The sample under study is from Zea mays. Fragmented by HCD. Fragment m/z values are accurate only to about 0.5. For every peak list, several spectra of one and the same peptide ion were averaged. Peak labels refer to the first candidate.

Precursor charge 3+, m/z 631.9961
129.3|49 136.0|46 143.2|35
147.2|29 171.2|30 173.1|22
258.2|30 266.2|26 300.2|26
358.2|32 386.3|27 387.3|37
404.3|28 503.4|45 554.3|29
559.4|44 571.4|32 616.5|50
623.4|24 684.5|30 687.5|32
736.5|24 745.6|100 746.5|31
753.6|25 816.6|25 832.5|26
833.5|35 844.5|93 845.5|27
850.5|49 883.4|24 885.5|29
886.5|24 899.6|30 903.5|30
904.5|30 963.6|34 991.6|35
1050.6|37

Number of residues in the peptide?
Residues: 16.

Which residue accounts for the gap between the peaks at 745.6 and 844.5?
Gap of 98.9 observed, consistent with residue mass 99.1 for valine (V).

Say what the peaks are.
y1 147.2
y2-18 258.2
b3-17 or y3-18 386.3
y3-17 387.3
y3 404.3
y4 503.4
b5 559.4
y5 616.5
b6 687.5
y6 745.6
b7 816.6
y7 844.5
y7+i 845.5
b8-18 885.5
b8 903.5
y8 991.6
b9 1050.6

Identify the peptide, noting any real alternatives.
VRM[+15.9949]GVQESFVELVQEK (99%)

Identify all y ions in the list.
y1, y3, y4, y5, y6, y7 and y8.

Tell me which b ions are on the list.
b5, b6, b7, b8 and b9.